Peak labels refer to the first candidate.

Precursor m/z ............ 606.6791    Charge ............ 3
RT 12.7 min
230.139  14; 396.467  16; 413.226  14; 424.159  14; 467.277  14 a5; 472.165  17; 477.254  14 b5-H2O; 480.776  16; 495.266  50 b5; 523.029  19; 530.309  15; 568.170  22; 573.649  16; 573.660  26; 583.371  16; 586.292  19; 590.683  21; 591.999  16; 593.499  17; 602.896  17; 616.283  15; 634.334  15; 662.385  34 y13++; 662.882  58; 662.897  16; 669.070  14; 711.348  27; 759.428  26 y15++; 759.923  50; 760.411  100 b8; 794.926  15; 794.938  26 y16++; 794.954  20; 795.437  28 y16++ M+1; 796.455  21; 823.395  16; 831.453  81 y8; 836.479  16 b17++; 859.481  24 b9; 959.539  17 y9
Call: TKAGHPPAVKAGGMRIVQ
Conf.: probable, 90%
PTMs: none
Molecular formula: C79H136N26O21S
Precursor error: +3.3 ppm
Explained intensity: 43%
Backbone bonds with an ion: 7 of 17
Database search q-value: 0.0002
Source protein: Death-associated protein 1 (Dap, Q91XC8)

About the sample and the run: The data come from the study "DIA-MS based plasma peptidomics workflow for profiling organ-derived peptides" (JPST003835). Taxonomy: Mus musculus. Sample details: material: liver; extract: endogenous peptide extract. Sample preparation did not include digestion with a protease. Measured on timsTOF HT.